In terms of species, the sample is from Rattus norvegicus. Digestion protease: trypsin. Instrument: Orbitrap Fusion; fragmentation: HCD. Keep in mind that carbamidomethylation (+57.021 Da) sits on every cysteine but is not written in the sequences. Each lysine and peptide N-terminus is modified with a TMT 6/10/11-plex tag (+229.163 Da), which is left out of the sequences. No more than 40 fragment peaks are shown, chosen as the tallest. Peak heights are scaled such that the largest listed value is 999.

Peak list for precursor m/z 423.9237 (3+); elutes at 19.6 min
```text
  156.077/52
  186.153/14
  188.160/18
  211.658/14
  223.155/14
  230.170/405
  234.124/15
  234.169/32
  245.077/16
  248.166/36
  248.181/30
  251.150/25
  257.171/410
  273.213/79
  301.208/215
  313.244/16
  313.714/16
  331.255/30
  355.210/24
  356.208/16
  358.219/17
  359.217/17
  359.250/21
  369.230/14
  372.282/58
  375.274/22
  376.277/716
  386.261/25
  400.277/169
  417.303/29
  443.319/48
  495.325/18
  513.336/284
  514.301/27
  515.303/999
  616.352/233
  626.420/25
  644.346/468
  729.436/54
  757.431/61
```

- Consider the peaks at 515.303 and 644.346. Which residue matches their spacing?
  Peak-to-peak difference 129.043; matches glutamate (E), residue mass 129.043.

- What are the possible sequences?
  AVDELHK (firm)

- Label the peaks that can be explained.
  515.303 = b3, 376.277 = y1, 644.346 = b4, 257.171 = y2²⁺, 230.170 = cleaved tag, 513.336 = y2, 616.352 = a4, 301.208 = b1, 400.277 = b2, 273.213 = a1, 757.431 = b5, 372.282 = a2, 729.436 = a5, 626.420 = y3, 251.150 = internal LH, 359.250 = y1-NH3, 495.325 = y2-H2O, 313.714 = y3²⁺, 245.077 = internal DE, 223.155 = internal LH-CO, 369.230 = y4-H2O²⁺

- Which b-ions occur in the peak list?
  b1, b2, b3, b4 and b5.

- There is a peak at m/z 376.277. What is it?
  It is y1 at m/z 376.277: the last residue (K), charge 1+.